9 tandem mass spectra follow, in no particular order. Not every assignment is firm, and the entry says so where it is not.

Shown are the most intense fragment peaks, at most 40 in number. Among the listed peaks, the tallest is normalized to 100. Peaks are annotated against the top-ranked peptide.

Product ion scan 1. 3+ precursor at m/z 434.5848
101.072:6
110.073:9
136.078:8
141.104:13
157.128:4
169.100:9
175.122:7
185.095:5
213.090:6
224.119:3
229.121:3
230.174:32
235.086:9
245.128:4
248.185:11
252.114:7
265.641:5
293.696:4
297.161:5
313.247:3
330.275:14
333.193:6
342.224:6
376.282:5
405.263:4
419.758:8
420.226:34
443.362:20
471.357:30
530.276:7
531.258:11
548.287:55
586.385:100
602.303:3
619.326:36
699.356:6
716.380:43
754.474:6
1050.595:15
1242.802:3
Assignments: y1 +R = 175.122; y3 +AS = 333.193; y4 +S = 420.226; y5 +Q = 548.287; y6 +A = 619.326; y7 +P = 716.380; b2 +K(+229.16)L = 471.357; b3 +D = 586.385; b3(2+) = 293.696; b4(2+) +P = 342.224; b5 +A = 754.474; y2-17 = 245.128; y5-18 = 530.276; y5-17 = 531.258; y5-18(2+) = 265.641; y6-17 = 602.303; y7-17 = 699.356; a1 = 330.275; a2 = 443.362; int PA-28 = 141.104; int PA = 169.100; int DP-28 = 185.095; int DP = 213.090; int LD = 229.121; int PAQ = 297.161; imm Q = 101.072; tag ion = 230.174
Call: K(+229.16)LDPAQSASR, probability 0.80; alternatively (+229.16)-KLDPAQSASR, probability 0.15

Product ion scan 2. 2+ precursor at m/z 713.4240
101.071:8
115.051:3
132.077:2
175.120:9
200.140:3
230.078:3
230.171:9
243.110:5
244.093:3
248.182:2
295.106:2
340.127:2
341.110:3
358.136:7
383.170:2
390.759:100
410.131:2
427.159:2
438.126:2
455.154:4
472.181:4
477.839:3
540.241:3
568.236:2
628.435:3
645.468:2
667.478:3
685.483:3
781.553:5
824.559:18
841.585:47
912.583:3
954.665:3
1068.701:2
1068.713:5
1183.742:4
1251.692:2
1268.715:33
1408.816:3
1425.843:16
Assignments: y1 +R = 175.120; y3 +LK(+229.16) = 645.468; y5 +PV = 841.585; y6 +I = 954.665; y6(2+) = 477.839; y7 +N = 1068.713; y8 +D = 1183.742; b2 +GG = 115.051; b3 +Q = 243.110; b4 +D = 358.136; b5 +N = 472.181; y3-17 = 628.435; y5-17 = 824.559; b4-18 = 340.127; b4-17 = 341.110; b5-17 = 455.154; b6-17 = 568.236; parent = 1425.843; int PVLK(+229.16) = 667.478; imm Q = 101.071; tag ion = 230.171
Call: GGQDNIPVLK(+229.16)R, probability 0.99
Modified residues: a TMT 6/10/11-plex tag on K10
Calculated mass: 1424.8303 Da
Intensity explained: 47%
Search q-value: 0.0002

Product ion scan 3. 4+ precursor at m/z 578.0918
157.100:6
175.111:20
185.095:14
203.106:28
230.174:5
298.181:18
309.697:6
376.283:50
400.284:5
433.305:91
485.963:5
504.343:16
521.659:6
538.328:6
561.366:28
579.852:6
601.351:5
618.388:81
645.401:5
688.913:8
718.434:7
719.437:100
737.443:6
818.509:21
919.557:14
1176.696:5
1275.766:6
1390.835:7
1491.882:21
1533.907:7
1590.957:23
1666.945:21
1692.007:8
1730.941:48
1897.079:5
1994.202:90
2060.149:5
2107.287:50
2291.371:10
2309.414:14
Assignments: y1 +K(+229.16) = 376.283; y2 +Q = 504.343; y3 +G = 561.366; y4 +G = 618.388; y4(2+) = 309.697; y5 +T = 719.437; y6 +V = 818.509; y7 +T = 919.557; b10 = 1390.835; b11 +T = 1491.882; b12 +V = 1590.957; b13 +T = 1692.007; b11-18(2+) = 737.443; tag ion = 230.174
Call: (+229.16)-TTICGK(+229.16)GLSATVTGGQK(+229.16), probability 0.90
Modified residues: a TMT 6/10/11-plex tag on the N-terminus, a TMT 6/10/11-plex tag on K6 and a TMT 6/10/11-plex tag on K17
Calculated mass: 2308.3393 Da
Intensity explained: 44%
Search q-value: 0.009

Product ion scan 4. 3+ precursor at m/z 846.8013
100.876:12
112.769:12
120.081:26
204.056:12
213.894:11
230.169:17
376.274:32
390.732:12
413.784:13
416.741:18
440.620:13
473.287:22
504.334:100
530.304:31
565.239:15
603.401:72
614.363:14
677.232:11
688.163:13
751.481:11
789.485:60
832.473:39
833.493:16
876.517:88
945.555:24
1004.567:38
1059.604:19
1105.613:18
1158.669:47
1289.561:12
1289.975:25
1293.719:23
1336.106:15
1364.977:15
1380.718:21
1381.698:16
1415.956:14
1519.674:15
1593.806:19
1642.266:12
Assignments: y1 +K(+229.16) = 376.274; y2 +Q = 504.334; y3 +V = 603.401; y4 +W = 789.485; y5 +S = 876.517; y6 +Q = 1004.567; y7 +T = 1105.613; y9 +ST = 1293.719; y10 +S = 1380.718; b5 = 832.473; b5(2+) = 416.741; b6 +I = 945.555; b6(2+) = 473.287; b8 +GG = 1059.604; b8(2+) = 530.304; b9 +V = 1158.669; imm F = 120.081; tag ion = 230.169
Call: K(+229.16)PTEFIGGVSSTTQSWVQK(+229.16), probability 0.98
Modified residues: a TMT 6/10/11-plex tag on K1 and a TMT 6/10/11-plex tag on K19
Calculated mass: 2537.3895 Da
Intensity explained: 69%
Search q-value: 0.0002

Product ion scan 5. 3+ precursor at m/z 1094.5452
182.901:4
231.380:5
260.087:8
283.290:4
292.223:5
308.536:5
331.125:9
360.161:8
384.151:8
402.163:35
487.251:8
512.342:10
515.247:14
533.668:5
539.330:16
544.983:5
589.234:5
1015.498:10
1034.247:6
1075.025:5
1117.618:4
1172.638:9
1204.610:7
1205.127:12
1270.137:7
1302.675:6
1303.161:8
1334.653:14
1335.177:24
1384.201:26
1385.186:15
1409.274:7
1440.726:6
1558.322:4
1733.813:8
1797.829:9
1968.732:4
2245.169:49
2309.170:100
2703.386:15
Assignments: y5 = 539.330; y15 = 1797.829; y18 +PGK(+229.16) = 2309.170; y19(2+) +V = 1204.610; y20(2+) +M = 1270.137; y21(2+) +E = 1334.653; y22(2+) +V = 1384.201; y23(2+) +I = 1440.726; b3 +SGD = 260.087; b4 +A = 331.125; b5 +A = 402.163; b6 +I = 515.247; y18-64 = 2245.169; y22-64 = 2703.386; b5-18 = 384.151; a6 = 487.251; int VEM = 360.161; int PGK(+229.16) = 512.342
Call: SGDAAIVEMVPGK(+229.16)PM(+15.99)C(+71.04)VESFSQYPPLGR, probability 0.80

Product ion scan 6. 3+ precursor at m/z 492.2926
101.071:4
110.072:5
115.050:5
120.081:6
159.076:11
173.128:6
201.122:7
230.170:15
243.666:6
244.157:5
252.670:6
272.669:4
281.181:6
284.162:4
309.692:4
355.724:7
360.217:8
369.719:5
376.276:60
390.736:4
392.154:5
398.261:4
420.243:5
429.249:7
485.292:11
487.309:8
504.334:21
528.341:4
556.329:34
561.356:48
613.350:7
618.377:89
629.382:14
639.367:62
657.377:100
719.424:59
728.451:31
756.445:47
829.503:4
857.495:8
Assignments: y1 +K(+229.16) = 376.276; y2 +Q = 504.334; y2(2+) = 252.670; y3 +N = 618.377; y3(2+) = 309.692; b2 +K(+229.16)E = 487.309; b2(2+) = 244.157; b4 +IQ = 728.451; b5 +E = 857.495; b5(2+) = 429.249; b4-18(2+) = 355.724; b5-18(2+) = 420.243; a5 = 829.503; imm Q = 101.071; tag ion = 230.170
Call: K(+229.16)EIQENQK(+229.16), probability 0.50; alternatively (+229.16)-KEIQENQK(+229.16), probability 0.10

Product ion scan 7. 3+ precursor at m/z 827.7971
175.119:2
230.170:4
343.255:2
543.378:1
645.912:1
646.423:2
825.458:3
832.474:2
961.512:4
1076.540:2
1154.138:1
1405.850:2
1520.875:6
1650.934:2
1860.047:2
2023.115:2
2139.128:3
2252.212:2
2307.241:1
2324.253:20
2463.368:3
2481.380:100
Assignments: y1 +R = 175.119; y7 = 832.474; y8 +E = 961.512; y9 +D = 1076.540; y16 = 2139.128; b1 +(+229.16)-L = 343.255; b7(2+) = 645.912; b8 +D = 1405.850; b9 +D = 1520.875; b10(2+) +E = 825.458; b12 +PL = 1860.047; b13 +Y = 2023.115; b16(2+) +IGN = 1154.138; parent = 2481.380; tag ion = 230.170
Call: (+229.16)-LTVSW(+3.99)LK(+229.16)DDEPLYIGNR, probability 0.85
Modified residues: a TMT 6/10/11-plex tag on the N-terminus, oxidation to kynurenine on W5 and a TMT 6/10/11-plex tag on K7
Calculated mass: 2480.3681 Da
Intensity explained: 81%

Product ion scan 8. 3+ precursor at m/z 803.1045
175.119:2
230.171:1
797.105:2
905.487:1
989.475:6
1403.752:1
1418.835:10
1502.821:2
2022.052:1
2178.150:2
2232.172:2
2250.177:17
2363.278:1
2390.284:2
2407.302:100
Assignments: y1 +R = 175.119; y8 = 905.487; y11 +GK(+229.16)V = 1418.835; y17 = 2022.052; b8 = 989.475; b10 +GK(+229.16) = 1403.752; b11 +V = 1502.821; parent-18(3+) = 797.105; parent = 2407.302; tag ion = 230.171
Call: (+229.16)-GVSSGQEN(+0.98)GK(+229.16)VWSVASTVR, probability 0.85
Modified residues: a TMT 6/10/11-plex tag on the N-terminus, deamidation on N8 and a TMT 6/10/11-plex tag on K10
Calculated mass: 2406.2909 Da
Intensity explained: 84%
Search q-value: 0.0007

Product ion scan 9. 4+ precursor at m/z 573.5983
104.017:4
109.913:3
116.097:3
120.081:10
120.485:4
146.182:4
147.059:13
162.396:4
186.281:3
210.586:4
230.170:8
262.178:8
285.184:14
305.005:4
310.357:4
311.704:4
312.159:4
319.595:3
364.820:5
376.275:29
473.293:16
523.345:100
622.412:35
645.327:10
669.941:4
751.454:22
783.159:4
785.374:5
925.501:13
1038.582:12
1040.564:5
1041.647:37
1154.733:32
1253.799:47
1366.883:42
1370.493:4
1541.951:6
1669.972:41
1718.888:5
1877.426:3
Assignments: y1 +K(+229.16) = 376.275; y2 +F = 523.345; y2(2+) = 262.178; y3 +V = 622.412; y4 +E = 751.454; y5 +C(+71.04) = 925.501; y6 +L = 1038.582; b2 +K(+229.16)D = 473.293; b5 +PNK(+229.16) = 1041.647; b6 +L = 1154.733; b7 +V = 1253.799; b8 +L = 1366.883; b10 +C(+71.04)E = 1669.972; imm F = 120.081; tag ion = 230.170
Call: K(+229.16)DPNK(+229.16)LVLC(+71.04)EVFK(+229.16), probability 0.85; alternatively (+229.16)-KDPNK(+229.16)LVLC(+71.04)EVFK(+229.16), probability 0.10
Modified residues: a TMT 6/10/11-plex tag on K1, a TMT 6/10/11-plex tag on K5, propionamide on C9 and a TMT 6/10/11-plex tag on K13
Calculated mass: 2290.3691 Da
Intensity explained: 78%
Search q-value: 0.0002

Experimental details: Origin (species): Mus musculus. Myelin purified from brain by sucrose gradient; acetone precipitation, DTT reduction, acrylamide alkylation, trypsin digestion, TMTsixplex labelling, OFFGEL fractionation (12 fractions), StageTip desalting; Easy-nLC C18 60 min gradient, Orbitrap Velos HCD top10. Digested with trypsin. Data acquired on LTQ Orbitrap Velos. Fragments with a clear isotope pattern were recalculated as singly charged ions.